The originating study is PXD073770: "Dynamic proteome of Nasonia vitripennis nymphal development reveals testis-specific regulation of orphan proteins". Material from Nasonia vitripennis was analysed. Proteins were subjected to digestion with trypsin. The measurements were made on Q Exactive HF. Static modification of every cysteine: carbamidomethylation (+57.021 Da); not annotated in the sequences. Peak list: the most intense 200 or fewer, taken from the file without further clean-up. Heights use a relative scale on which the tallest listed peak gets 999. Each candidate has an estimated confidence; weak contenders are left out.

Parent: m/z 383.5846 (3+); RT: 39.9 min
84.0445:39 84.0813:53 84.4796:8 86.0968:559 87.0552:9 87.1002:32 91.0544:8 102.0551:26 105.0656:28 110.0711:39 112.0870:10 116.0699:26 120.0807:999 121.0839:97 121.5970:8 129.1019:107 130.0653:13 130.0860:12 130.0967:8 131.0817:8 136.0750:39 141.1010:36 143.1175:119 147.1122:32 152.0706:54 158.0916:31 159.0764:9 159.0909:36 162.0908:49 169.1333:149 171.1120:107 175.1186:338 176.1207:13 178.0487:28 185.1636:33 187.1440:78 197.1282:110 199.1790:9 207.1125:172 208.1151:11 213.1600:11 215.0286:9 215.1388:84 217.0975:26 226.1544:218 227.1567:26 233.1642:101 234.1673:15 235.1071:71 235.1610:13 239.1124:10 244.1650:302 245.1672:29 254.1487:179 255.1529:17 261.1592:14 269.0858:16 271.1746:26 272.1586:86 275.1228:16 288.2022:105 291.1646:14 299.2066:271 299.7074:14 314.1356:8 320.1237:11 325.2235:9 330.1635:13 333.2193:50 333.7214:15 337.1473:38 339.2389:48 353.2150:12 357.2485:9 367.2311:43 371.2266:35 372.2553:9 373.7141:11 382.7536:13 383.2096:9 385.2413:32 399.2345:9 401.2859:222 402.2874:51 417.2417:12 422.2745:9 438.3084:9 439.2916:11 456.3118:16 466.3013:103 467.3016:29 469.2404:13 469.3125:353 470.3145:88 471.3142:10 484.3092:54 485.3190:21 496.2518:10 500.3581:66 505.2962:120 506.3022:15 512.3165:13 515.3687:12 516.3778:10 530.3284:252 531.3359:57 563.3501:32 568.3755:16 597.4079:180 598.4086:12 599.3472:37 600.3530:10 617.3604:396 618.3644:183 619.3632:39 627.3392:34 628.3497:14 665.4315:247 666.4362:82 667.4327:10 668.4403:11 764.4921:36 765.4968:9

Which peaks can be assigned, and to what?
147.1122	y1
244.1650	y2
372.2553	y3
469.3125	y4
235.1610	y4++
568.3755	y5
665.4315	y6
333.2193	y6++
764.4921	y7
439.2916	y8++
171.1120	b2
272.1586	b3
385.2413	b4
484.3092	b5
129.1019	y1-H2O
130.0860	y1-NH3
226.1544	y2-H2O
254.1487	b3-H2O
367.2311	b4-H2O
466.3013	b5-H2O
563.3501	b6-H2O
143.1175	a2
357.2485	a4
325.2235	internal VPK
371.2266	internal GTIV
422.2745	internal PVPK
84.0813	imm K-NH3
86.0968	imm L/I
87.1002	imm L/I isotope
227.1567	y2-H2O isotope
245.1672	y2 isotope
255.1529	b3-H2O isotope
333.7214	y6++ isotope
467.3016	b5-H2O isotope
470.3145	y4 isotope
471.3142	y4 2nd isotope
666.4362	y6 isotope
765.4968	y7 isotope

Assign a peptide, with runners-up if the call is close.
1. LGTIVPVPKPK (99%)

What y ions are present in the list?
y1, y2, y3, y4, y5, y6, y7 and y8.